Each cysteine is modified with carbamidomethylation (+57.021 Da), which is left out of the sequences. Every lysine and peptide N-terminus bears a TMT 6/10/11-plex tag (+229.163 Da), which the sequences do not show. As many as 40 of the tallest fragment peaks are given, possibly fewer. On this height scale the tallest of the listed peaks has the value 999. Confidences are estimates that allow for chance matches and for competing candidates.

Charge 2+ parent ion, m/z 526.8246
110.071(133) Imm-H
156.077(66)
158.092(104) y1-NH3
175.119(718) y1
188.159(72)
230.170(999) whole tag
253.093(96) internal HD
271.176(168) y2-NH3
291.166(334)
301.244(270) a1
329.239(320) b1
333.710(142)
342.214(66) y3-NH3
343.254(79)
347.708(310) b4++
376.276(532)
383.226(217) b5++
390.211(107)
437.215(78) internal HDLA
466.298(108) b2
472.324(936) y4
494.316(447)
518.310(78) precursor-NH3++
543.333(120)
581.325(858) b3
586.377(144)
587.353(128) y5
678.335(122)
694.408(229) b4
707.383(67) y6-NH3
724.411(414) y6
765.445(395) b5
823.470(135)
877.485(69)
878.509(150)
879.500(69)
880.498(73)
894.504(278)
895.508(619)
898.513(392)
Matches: {"VHDLALR": "confident, 99%"}
PTMs: only the fixed ones; Molecular formula: C44[13C]4H82N13[15N]O12; Calculated monoisotopic mass: 1051.6341 Da; Mass error: +0.5 ppm; Neutral mass: 1051.635 Da; Residues the ladder does not order: none

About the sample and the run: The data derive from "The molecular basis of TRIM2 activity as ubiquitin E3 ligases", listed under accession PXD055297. Organisms in this study: Homo sapiens and Mus musculus. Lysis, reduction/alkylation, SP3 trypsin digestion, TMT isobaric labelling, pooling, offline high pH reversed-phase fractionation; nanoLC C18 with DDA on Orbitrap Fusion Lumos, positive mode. Digestion: trypsin. The experiment used HCD for fragmentation.